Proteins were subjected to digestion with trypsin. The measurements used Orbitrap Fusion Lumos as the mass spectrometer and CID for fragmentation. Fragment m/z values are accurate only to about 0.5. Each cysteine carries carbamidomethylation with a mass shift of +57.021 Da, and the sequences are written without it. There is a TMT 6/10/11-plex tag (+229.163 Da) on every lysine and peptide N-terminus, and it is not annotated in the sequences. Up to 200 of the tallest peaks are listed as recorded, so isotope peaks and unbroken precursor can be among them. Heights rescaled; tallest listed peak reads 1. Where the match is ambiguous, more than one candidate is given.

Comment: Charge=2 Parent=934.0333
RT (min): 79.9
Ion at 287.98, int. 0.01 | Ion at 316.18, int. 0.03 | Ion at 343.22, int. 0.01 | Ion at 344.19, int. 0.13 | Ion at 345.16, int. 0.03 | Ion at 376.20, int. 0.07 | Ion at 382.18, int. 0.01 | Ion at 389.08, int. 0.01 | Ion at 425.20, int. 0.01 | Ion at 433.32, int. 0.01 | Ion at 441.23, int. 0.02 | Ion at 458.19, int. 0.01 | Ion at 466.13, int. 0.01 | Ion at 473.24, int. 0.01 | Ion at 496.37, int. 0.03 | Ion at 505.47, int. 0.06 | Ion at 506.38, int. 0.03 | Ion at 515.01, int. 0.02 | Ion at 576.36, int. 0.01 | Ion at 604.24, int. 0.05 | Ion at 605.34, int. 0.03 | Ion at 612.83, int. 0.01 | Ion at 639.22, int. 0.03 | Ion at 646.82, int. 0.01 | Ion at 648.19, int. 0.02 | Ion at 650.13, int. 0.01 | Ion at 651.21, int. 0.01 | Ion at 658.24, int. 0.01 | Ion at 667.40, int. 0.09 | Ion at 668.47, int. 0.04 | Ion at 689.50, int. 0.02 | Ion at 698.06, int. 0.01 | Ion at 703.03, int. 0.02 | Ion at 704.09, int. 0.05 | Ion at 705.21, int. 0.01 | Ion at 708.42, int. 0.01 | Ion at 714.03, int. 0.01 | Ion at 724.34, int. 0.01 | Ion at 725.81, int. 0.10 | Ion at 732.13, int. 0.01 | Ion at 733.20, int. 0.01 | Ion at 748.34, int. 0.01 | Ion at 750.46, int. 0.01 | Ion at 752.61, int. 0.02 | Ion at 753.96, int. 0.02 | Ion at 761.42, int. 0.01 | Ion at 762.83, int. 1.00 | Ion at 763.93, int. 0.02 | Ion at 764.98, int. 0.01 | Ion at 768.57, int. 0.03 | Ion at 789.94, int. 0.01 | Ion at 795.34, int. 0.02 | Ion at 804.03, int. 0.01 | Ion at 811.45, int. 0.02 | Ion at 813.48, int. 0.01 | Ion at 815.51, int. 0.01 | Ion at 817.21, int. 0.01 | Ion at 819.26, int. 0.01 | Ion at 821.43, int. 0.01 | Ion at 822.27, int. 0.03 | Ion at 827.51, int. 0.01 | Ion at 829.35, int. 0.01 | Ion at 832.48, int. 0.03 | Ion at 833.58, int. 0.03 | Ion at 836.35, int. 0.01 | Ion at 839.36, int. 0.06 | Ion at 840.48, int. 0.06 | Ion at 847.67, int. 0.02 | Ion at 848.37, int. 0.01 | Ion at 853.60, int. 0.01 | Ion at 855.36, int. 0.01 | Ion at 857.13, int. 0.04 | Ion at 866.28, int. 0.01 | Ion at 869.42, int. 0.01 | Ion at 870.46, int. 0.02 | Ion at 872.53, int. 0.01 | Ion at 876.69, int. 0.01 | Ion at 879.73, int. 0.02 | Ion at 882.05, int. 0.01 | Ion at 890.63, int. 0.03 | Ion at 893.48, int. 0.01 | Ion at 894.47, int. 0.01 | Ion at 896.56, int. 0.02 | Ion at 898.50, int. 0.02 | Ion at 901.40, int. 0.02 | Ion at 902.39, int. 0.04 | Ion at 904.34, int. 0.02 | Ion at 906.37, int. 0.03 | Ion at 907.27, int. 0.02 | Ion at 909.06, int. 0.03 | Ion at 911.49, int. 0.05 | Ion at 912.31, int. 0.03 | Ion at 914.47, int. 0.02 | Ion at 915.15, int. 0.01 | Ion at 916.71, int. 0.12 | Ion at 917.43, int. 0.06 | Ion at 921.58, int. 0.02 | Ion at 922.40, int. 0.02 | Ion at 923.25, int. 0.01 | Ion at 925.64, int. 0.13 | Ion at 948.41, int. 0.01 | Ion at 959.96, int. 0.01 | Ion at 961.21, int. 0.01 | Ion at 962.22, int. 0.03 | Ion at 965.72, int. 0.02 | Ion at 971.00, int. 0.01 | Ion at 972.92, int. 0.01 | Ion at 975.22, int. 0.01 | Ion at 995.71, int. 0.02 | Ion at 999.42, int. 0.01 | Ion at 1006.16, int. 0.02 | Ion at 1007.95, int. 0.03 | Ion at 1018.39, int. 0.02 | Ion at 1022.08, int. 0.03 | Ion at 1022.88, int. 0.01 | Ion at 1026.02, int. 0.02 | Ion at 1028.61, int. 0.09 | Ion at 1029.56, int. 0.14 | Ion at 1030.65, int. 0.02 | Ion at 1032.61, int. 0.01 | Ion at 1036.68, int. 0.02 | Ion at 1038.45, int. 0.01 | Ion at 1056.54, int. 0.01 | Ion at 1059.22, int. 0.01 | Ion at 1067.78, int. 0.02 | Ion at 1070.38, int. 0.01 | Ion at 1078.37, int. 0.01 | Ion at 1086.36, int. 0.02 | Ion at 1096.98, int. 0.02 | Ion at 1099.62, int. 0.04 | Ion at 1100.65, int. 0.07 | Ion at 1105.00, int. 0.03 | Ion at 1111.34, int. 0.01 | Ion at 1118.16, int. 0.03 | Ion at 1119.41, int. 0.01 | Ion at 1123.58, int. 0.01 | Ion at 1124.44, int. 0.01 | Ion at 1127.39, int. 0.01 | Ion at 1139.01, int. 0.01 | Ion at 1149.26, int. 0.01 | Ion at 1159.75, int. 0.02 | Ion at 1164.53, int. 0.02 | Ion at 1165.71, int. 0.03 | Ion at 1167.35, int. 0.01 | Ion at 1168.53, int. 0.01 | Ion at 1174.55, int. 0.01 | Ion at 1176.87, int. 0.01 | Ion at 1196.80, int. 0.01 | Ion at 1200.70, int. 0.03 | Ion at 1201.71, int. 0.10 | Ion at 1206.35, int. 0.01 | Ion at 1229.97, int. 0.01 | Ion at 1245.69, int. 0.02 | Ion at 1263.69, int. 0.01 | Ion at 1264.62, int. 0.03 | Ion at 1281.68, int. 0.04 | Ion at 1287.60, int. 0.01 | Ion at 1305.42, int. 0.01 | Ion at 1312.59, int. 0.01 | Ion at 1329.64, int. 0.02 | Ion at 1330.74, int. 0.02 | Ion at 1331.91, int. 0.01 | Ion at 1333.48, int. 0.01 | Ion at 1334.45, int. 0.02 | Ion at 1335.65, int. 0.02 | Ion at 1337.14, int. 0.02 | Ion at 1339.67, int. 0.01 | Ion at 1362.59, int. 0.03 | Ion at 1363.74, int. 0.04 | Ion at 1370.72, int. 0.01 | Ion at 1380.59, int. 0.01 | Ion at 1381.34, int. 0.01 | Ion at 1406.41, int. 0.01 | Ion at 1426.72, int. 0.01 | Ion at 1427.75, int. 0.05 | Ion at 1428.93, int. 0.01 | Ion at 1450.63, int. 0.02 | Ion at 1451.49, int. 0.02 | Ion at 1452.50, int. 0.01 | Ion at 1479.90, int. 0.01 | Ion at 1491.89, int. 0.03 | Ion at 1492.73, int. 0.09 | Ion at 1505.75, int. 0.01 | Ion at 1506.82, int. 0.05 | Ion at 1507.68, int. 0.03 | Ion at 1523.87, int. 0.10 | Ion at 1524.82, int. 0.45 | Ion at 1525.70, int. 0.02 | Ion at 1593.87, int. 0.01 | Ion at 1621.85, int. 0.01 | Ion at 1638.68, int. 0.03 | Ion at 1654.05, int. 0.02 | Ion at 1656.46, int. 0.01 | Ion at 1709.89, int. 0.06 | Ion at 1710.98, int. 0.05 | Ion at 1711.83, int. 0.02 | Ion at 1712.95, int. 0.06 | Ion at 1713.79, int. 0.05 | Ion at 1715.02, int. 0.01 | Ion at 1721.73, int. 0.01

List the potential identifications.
{"NPPETAPVEVVEK": "confident"}

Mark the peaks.
a1 316.18, b1 344.19, y1 376.20, y2 505.47, y3 604.24, a4 639.22, b4 667.40, b4 isotope 668.47, y12 2+ 762.83, b5 768.57, b6-NH3 822.27, y5 832.48, b6 839.36, y7 1028.61, y8 1099.62, b9 1164.53, y9 1200.70, y10 1329.64, y10 isotope 1330.74, b11 1362.59, b12 1491.89, y12-NH3 1506.82, y12-NH3 isotope 1507.68, y12 1523.87

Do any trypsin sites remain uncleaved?
No, none.

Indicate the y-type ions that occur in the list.
y1, y2, y3, y5, y7, y8, y9, y10 and y12.

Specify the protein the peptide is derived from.
Msx2-interacting protein (SPEN, Q96T58), residues 2053 to 2065.